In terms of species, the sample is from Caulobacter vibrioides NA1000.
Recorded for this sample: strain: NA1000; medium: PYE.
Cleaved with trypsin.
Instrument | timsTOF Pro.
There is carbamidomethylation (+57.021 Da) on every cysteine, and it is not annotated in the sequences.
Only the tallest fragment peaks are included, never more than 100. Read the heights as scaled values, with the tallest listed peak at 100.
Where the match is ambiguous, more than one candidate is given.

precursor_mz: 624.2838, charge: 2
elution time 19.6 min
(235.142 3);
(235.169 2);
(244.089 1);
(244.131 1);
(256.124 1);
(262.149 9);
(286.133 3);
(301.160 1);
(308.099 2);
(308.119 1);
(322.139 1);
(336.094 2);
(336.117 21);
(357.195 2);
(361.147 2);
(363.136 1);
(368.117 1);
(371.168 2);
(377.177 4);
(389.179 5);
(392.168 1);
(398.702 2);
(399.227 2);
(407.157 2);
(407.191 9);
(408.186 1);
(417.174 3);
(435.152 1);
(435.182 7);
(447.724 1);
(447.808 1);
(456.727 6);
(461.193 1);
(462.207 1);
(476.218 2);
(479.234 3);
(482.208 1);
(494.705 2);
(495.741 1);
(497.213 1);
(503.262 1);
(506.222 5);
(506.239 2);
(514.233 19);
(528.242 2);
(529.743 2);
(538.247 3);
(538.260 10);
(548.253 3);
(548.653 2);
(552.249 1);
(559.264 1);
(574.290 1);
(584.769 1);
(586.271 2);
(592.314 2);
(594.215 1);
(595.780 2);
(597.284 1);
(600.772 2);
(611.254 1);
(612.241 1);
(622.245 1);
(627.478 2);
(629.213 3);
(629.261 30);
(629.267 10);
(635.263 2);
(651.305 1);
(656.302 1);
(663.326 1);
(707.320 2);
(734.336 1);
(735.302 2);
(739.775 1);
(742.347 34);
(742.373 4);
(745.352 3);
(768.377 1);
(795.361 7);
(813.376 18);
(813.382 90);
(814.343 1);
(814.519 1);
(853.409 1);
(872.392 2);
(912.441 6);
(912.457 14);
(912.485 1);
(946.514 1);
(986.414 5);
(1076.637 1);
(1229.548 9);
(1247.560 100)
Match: GDYVALDHDSR
Confidence: 99%
Modifications: none | Elemental formula: C52H78N16O20 | Theoretical neutral mass: 1246.5578 Da | Precursor mass error: -3.8 ppm | Matched intensity: 72% | Backbone bonds with an ion: 9 of 10 | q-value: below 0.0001 | Protein: Glutamine--fructose-6-phosphate aminotransferase [isomerizing] (glmS, Q9ABV2) | Peptide ends: one end was not made by the enzyme
Assignments:
262.149 → y2+
308.119 → a3+
336.117 → b3+
368.117 → internal DHD
377.177 → y3+
407.191 → y7++
417.174 → b4-H2O+
435.182 → b4+
447.724 → y8-H2O++
456.727 → y8++
497.213 → y4-NH3+
506.222 → b5+
514.233 → y4+
529.743 → y9-NH3++
538.260 → y9++
595.780 → y10++
611.254 → y5-H2O+
612.241 → y5-NH3+
629.261 → y5+
734.336 → b7+
742.347 → y6+
795.361 → y7-H2O+
813.382 → y7+
912.457 → y8+
986.414 → b9+
1247.560 → precursor+